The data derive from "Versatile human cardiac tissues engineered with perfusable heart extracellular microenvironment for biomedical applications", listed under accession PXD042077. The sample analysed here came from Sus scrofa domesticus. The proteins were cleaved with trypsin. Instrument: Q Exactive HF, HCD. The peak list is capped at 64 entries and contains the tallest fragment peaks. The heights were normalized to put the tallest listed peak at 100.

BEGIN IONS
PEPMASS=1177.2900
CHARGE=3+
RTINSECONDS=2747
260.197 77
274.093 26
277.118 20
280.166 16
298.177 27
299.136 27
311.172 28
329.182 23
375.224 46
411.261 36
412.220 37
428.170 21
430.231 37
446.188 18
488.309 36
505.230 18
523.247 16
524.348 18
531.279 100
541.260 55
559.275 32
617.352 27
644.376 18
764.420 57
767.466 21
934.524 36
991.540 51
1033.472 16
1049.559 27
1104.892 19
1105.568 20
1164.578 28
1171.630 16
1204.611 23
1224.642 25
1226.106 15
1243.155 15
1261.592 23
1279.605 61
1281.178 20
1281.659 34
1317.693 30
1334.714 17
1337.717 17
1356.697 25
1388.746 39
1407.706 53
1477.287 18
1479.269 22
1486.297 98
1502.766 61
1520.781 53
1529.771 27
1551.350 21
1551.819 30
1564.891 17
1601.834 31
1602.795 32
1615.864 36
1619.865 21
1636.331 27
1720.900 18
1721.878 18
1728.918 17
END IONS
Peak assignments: y2 +IK (260.20) | y3 +D (375.22) | y4 +I (488.31) | y5 +E (617.35) | y6 +F (764.42) | y8 +AV (934.52) | y9 +D (1049.56) | y10 +D (1164.58) | y11 +D (1279.61) | y12 +K (1407.71) | y13 +L (1520.78) | y14 +V (1619.87) | y15 +T (1720.90) | y21^2 (1224.64) | y22^2 +I (1281.18) | y23^2 +L (1337.72) | y26^2 +PVT (1486.30) | b3 +LSQ (329.18) | b4 +T (430.23) | b5 +E (559.28) | y11-H2O (1261.59) | y13-H2O (1502.77) | y14-H2O (1601.83) | y26-H2O^2 (1477.29) | b3-H2O (311.17) | b4-H2O (412.22) | b5-H2O (541.26) | a5 (531.28) | precursor-NH3^3 (1171.63) | internal-FE (277.12) | internal-PVT-H2O (280.17) | internal-PVT (298.18) | internal-PVTL (411.26) | internal-SQTE (446.19) | internal-FEID (505.23) | internal-PVTLI (524.35)
Possible identities:
1) LSQTEPVTLIKDIENQTVLKDDDAVFEIDIK, very high
PTMs: none; Calculated monoisotopic mass: 3528.8451 Da; Precursor mass error: +0.9 ppm; Matched intensity: 66%; Protein match: Titin (A0A480SN35); Organism: Sus scrofa